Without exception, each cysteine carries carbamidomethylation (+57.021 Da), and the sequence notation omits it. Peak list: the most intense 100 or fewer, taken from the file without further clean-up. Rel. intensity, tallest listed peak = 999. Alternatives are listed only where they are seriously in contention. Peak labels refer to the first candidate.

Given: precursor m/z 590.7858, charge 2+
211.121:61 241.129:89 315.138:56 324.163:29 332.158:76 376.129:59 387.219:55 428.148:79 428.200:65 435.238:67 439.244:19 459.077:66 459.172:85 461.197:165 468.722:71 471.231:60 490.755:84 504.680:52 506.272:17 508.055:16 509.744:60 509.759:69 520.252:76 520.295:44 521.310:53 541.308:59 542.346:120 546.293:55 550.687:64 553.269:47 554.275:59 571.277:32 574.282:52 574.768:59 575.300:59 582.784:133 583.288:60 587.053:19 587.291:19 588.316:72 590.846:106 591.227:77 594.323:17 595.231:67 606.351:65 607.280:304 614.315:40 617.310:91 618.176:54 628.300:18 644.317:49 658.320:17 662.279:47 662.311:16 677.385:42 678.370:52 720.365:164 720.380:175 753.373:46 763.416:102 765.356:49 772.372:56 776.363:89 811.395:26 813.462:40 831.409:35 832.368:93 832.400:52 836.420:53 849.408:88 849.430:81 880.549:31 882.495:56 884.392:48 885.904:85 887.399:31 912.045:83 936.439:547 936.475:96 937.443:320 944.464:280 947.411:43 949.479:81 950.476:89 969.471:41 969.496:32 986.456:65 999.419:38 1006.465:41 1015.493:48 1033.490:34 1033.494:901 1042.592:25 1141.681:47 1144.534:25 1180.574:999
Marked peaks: 520.252 y5; 607.280 y6 +S; 720.365 y7 +L; 849.408 y8 +E; 936.439 y9 +S; 468.722 y9++; 1033.494 y10 +P; 332.158 b3 +FPS; 461.197 b4 +E; 574.282 b5 +L; 937.443 y9 13C
Candidates, best first:
  FPSELSGGMQK (prob. 99%)
Modified residues: none; Elemental formula: C51H81N13O17S; Calculated monoisotopic mass: 1179.5594 Da; Error: -2.0 ppm; Explained intensity: 31%; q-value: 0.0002; From protein: Organic solvent resistance transport system ATP-binding protein (CCNA_03810, A0A0H3CG33); Location: 141-151; Species: Caulobacter vibrioides

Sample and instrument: This one is from Caulobacter vibrioides NA1000. Experimental condition: strain: NA1000; medium: PYE. Digestion: trypsin. The spectra were recorded on timsTOF Pro.